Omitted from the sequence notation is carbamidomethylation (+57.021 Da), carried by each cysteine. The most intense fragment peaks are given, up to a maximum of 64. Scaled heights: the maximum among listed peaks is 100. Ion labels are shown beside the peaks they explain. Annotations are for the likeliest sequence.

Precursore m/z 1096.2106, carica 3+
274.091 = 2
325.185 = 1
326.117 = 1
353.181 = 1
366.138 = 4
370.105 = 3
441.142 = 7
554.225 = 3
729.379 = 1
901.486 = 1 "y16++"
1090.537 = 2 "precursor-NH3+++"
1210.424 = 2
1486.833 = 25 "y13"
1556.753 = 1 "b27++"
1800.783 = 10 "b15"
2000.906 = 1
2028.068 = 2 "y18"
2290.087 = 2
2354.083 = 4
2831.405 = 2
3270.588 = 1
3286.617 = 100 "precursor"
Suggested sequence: IPEDEIWQPEPESLDVPARPITSTFLER and a sodium ion in place of a proton (+21.982 Da), position not fixed by the fragments (0.40); alternatively anything else (0.60)
Precursor neutral mass: 3285.610 Da

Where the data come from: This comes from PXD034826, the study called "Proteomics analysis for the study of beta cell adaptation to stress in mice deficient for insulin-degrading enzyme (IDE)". The sample was taken from Mus musculus. The sample: strain: NOD; material: pancreatic islets. The enzyme used for digestion was trypsin. Instrument = timsTOF. Multiply charged fragments may be listed at their singly charged m/z, since the data were charge-deconvoluted.